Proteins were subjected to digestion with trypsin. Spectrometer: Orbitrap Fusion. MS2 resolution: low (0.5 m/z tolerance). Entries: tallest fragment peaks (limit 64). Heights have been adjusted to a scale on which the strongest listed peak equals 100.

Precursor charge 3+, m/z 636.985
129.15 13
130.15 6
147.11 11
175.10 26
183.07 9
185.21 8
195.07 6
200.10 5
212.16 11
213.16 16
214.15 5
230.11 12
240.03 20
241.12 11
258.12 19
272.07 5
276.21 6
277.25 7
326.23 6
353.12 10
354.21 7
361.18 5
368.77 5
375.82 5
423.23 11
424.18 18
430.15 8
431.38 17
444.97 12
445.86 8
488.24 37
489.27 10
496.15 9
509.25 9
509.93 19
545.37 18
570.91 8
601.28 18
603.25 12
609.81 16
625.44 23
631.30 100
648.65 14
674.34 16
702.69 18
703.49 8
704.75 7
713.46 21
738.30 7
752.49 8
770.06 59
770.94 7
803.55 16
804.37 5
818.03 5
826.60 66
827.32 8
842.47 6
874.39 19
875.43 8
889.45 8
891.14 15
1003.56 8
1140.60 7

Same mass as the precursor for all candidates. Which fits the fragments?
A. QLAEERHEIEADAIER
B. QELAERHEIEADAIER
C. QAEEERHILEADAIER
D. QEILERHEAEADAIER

The answer is D. Matched ions (b and y): 7 for A, 10 for B, 7 for C and 15 for D.

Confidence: secure
Peak assignments: 631.30 (precursor-H2O+++) | 826.60 (y14++) | 770.06 (y13++) | 488.24 (y4) | 175.10 (y1) | 713.46 (y12++) | 240.03 (b2-H2O) | 258.12 (b2) | 874.39 (y8) | 803.55 (b14++) | 674.34 (y6) | 891.14 (y15++) | 648.65 (y11++) | 230.11 (a2) | 603.25 (y5) | 489.27 (y4 M+1) | 353.12 (b3-H2O) | 509.25 (b8-H2O++) | 1003.56 (y9) | 875.43 (y8 M+1) | 570.91 (y10++) | 889.45 (b7-NH3) | 1140.60 (y10)